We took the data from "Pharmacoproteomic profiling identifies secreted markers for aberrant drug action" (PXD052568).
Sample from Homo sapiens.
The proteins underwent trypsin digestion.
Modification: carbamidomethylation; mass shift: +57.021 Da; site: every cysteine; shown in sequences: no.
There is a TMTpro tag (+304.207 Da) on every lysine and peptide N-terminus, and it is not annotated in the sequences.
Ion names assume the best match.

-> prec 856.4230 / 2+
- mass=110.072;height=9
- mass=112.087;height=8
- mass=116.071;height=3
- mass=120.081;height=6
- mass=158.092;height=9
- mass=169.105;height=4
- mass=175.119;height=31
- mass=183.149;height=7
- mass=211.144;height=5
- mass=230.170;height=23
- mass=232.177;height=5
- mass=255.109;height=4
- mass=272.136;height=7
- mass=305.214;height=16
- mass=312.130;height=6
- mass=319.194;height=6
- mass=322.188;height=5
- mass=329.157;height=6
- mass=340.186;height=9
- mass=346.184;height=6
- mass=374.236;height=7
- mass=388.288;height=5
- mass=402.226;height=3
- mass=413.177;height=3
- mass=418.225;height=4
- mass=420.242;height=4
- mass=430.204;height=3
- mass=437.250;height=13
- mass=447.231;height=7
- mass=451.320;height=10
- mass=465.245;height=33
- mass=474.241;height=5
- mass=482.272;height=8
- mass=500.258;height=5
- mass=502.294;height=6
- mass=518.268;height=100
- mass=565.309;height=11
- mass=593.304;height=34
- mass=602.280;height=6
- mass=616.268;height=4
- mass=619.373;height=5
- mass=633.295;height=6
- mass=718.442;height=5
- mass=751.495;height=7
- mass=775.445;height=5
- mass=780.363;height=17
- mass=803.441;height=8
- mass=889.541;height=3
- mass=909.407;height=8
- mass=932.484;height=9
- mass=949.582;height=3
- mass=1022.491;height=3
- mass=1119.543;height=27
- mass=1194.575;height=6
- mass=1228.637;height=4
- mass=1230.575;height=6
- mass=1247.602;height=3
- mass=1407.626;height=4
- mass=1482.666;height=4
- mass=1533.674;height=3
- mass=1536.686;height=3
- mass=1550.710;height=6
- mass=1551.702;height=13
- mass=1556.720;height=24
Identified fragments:
y5	518.268
b2	593.304
b1	465.245
y1	175.119
y10	1119.543
y7	780.363
tag ion	305.214
a1	437.250
a2	565.309
y1-NH3	158.092
int PIE	340.186
b5	932.484
y8	909.407
R-NH3 immonium	112.087
b4	803.441
y2-NH3	272.136
int PI-CO	183.149
y4	447.231
y6	633.295
int PIEFD	602.280
y3	346.184
y3-NH3	329.157
F immonium	120.081
y11-NH3	1230.575
b7	1194.575
int PI	211.144
y5-H2O	500.258
a4	775.445
y6-NH3	616.268
y4-NH3	430.204
y9	1022.491
y11	1247.602
Best match: CQPIEFDATGNR
Confidence in the match: 99%
Share of listed intensity explained: 67%
Organism: Homo sapiens